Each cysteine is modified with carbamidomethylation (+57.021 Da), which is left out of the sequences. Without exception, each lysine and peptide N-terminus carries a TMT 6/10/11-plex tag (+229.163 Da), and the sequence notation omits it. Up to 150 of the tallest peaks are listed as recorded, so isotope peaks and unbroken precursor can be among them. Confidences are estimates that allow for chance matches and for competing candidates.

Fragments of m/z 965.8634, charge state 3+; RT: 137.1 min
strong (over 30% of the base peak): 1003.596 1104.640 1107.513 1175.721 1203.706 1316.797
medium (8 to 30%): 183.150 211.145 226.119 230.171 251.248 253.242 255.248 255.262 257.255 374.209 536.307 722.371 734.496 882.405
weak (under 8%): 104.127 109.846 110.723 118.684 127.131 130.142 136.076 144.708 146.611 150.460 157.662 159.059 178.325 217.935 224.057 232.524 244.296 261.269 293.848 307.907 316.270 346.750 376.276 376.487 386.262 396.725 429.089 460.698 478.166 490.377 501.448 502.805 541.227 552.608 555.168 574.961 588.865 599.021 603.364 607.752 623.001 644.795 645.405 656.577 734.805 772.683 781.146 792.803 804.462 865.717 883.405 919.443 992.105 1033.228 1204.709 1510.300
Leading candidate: FKPGDTVIPLYVPQCGECK, 0.99
Modified residues: only the fixed ones; Chemical formula: C123[13C]12H214N27[15N]3O35S2; Explained intensity: 62%; Bonds covered: 10 of 18; Protein: S-(hydroxymethyl)glutathione dehydrogenase (A0A3Q2DLU3); Neutral mass: 2894.568 Da; Order not fixed by the main ion series: F1-K2, P3-D5, P9-V12, P13-Q14, G16-E17
Fragment matches: 1203.706 b7, 1175.721 a7, 1003.596 b5, 1104.640 b6, 1316.797 b8, 1107.513 y7, 230.171 whole tag, 882.405 y5, 734.496 b2, 211.145 int(IP), 226.119 int(PQ), 722.371 y4, 183.150 int(IP-CO), 374.209 int(PLY), 536.307 y2, 127.131 reporter, 1204.709 b7 13C, 130.142 reporter, 376.276 y1, 136.076 imm Y, 883.405 y5 13C

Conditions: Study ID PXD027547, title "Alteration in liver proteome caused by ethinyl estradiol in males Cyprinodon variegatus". The sample is from Cyprinodon variegatus. Liver proteins extracted in urea/thiourea/CHAPS by sonication, acetone precipitated, trypsin digested, TMT10-plex labelled, pooled, high-pH reversed-phase fractionated into 8 fractions; nanoLC (EASY-nLC) ESI-MS/MS on LTQ Orbitrap Elite. Sample conditions: run type: fraction series; material: liver; sex: male; TMT mix: 5 ethinyl estradiol 100 ng/L pools and 5 solvent control (DMSO) pools; time: 7 days exposure. Cleavage enzyme: trypsin. Note that the instrument was LTQ Orbitrap Elite.